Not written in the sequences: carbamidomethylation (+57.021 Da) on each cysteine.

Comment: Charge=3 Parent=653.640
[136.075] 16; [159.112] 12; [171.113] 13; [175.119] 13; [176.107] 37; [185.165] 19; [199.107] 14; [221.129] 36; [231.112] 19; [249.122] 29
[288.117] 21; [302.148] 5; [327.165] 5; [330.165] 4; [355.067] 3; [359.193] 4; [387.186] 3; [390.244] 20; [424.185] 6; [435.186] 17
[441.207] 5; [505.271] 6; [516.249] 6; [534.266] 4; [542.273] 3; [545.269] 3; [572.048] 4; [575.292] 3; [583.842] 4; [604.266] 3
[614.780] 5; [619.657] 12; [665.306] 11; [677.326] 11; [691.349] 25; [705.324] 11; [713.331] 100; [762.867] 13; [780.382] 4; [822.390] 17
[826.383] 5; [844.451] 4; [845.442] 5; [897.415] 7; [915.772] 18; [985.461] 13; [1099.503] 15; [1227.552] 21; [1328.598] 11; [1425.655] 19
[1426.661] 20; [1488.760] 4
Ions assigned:
imm Y	136.08
PT-CO internal	171.11
y1	175.12
PT internal	199.11
a2	221.13
b2-H2O	231.11
b2	249.12
TAD internal	288.12
b3-H2O	302.15
PTGA internal	327.17
TADV internal	387.19
y3	390.24
b4	435.19
PTGAN internal	441.21
y4	505.27
b5-H2O	516.25
y5	691.35
y12++	713.33
y13++	762.87
y6	822.39
y16-H2O++	897.42
y7	985.46
y8	1099.50
y10	1227.55
y11	1328.60
y12	1425.66
y12 isotope	1426.66
Matches:
1. FTADVPTGANYMWDSKR [99%]
Formula: C87H127N23O27S
Monoisotopic mass: 1957.8992 Da
Cleavages seen: 12 of 16
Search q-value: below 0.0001
Source protein: Ubiquitin carboxyl-terminal hydrolase 7 (math-33, Q7JKC3)
Location: 172-188
Order not fixed by the main ion series: F1-T2, A3-D4, G8-A9, S15-K16

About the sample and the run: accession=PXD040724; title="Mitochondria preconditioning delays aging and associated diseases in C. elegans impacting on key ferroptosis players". The sample originates from Caenorhabditis elegans. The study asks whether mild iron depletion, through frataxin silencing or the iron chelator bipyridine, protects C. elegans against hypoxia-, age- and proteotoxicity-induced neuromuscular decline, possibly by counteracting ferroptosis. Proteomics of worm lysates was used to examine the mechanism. Sample conditions: material: whole worms; extract: tryptic digest of worm lysate. Digestion protease: trypsin. Instrument used: Q Exactive.